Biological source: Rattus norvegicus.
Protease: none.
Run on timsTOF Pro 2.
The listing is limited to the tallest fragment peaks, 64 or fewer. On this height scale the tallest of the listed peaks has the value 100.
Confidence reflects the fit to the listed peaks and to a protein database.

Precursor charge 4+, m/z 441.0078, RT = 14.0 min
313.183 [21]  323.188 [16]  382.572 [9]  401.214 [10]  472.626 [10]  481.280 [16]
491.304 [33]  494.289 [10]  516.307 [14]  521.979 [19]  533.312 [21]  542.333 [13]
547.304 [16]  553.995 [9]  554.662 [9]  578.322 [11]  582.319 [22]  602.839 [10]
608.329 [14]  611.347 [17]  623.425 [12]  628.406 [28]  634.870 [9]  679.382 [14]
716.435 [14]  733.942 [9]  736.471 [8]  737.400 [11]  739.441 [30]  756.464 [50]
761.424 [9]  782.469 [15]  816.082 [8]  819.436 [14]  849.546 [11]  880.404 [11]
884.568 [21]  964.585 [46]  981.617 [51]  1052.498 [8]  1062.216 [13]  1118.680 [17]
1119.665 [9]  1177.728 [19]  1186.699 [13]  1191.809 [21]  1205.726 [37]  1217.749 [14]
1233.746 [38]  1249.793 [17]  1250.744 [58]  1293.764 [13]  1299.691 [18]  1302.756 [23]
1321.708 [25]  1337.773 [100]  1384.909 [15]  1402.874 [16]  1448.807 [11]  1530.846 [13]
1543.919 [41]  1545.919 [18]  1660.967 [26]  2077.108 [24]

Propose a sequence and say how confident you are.
1. TPPKSPATPKQLRLIN - 0.99

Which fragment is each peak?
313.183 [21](PKS internal)  323.188 [16](?)  382.572 [9](?)  401.214 [10](?)  472.626 [10](?)  481.280 [16](?)
491.304 [33](y8^2)  494.289 [10](b10-H2O^2)  516.307 [14](?)  521.979 [19](?)  533.312 [21](y9-NH3^2)  542.333 [13](?)
547.304 [16](?)  553.995 [9](y15^3)  554.662 [9](?)  578.322 [11](PPKSPA internal)  582.319 [22](PKSPAT internal)  602.839 [10](?)
608.329 [14](b6)  611.347 [17](?)  623.425 [12](?)  628.406 [28](y5)  634.870 [9](?)  679.382 [14](b7)
716.435 [14](?)  733.942 [9](?)  736.471 [8](PKQLRL internal)  737.400 [11](?)  739.441 [30](y6-NH3)  756.464 [50](y6)
761.424 [9](?)  782.469 [15](?)  816.082 [8](?)  819.436 [14](?)  849.546 [11](?)  880.404 [11](?)
884.568 [21](y7)  964.585 [46](y8-NH3)  981.617 [51](y8)  1052.498 [8](?)  1062.216 [13](?)  1118.680 [17](?)
1119.665 [9](?)  1177.728 [19](?)  1186.699 [13](?)  1191.809 [21](?)  1205.726 [37](?)  1217.749 [14](?)
1233.746 [38](y11-NH3)  1249.793 [17](?)  1250.744 [58](y11)  1293.764 [13](?)  1299.691 [18](?)  1302.756 [23](?)
1321.708 [25](?)  1337.773 [100](y12)  1384.909 [15](?)  1402.874 [16](?)  1448.807 [11](y13-NH3)  1530.846 [13](?)
1543.919 [41](?)  1545.919 [18](y14-NH3)  1660.967 [26](?)  2077.108 [24](?)

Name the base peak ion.
m/z 1337.773 is due to y12, that is, the last 12 residues (SPATPKQLRLIN), charge 1+.

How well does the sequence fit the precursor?
By calculation the m/z is 441.0150, which means an error of -16.3 ppm.

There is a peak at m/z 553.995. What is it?
The peak at m/z 553.995 is assigned to y15^3, which represents the last 15 residues (PPKSPATPKQLRLIN), charge 3+.

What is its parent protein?
Microtubule-associated protein 2 (Map2, P15146), residues 1652 to 1667.